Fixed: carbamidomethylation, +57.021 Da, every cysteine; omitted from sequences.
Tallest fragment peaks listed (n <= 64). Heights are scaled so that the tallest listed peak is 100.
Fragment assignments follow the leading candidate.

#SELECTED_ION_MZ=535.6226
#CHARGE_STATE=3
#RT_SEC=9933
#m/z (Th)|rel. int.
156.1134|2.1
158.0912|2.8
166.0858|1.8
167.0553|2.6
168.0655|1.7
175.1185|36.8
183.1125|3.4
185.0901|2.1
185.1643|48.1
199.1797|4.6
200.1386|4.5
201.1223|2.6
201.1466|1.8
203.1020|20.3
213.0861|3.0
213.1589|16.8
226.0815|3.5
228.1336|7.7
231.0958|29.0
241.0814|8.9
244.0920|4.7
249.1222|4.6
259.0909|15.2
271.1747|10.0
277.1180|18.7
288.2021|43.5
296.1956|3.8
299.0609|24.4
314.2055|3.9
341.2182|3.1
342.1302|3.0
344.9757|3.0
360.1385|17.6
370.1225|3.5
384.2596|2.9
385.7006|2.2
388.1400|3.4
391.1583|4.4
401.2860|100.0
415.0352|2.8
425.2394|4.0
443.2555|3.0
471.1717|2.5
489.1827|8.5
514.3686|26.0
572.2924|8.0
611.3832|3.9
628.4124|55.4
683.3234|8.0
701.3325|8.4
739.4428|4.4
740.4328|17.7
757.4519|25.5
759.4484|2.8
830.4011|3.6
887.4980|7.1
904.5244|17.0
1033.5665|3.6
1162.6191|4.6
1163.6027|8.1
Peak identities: 175.1185 -> y1; 288.2021 -> y2; 401.2860 -> y3; 201.1466 -> y3^2+; 514.3686 -> y4; 628.4124 -> y5; 757.4519 -> y6; 904.5244 -> y7; 1033.5665 -> y8; 1162.6191 -> y9; 213.1589 -> b2; 314.2055 -> b3; 572.2924 -> b5; 701.3325 -> b6; 158.0912 -> y1-17; 271.1747 -> y2-17; 384.2596 -> y3-17; 611.3832 -> y5-17; 739.4428 -> y6-18; 740.4328 -> y6-17; 887.4980 -> y7-17; 296.1956 -> b3-18; 425.2394 -> b4-18; 683.3234 -> b6-18; 185.1643 -> a2; 183.1125 -> internal-VT-18; 200.1386 -> internal-NI-28; 201.1223 -> internal-VT; 203.1020 -> internal-TE-28; 213.0861 -> internal-TE-18; 226.0815 -> internal-EN-18; 228.1336 -> internal-NI; 231.0958 -> internal-TE; 241.0814 -> internal-EE-18; 244.0920 -> internal-EN; 249.1222 -> internal-EF-28; 259.0909 -> internal-EE; 277.1180 -> internal-EF; 341.2182 -> internal-NII; 342.1302 -> internal-TEE-18; 360.1385 -> internal-TEE; 391.1583 -> internal-FEN; 489.1827 -> internal-TEEE
Putative peptide: LVTEEEFENIIIR [99%]
Modified residues: none | Monoisotopic mass: 1603.8457 Da | Backbone bonds with an ion: 11 of 12 | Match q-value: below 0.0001 | Taxon: Pseudomonas aeruginosa | Order taken from the database: L1-V2

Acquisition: The origin of the sample is Pseudomonas aeruginosa PAO1. Recorded for this sample: material: cells; medium: M9 minimal medium; time: 16 h (mid-log phase). Proteins were digested with trypsin. Source instrument: Q Exactive.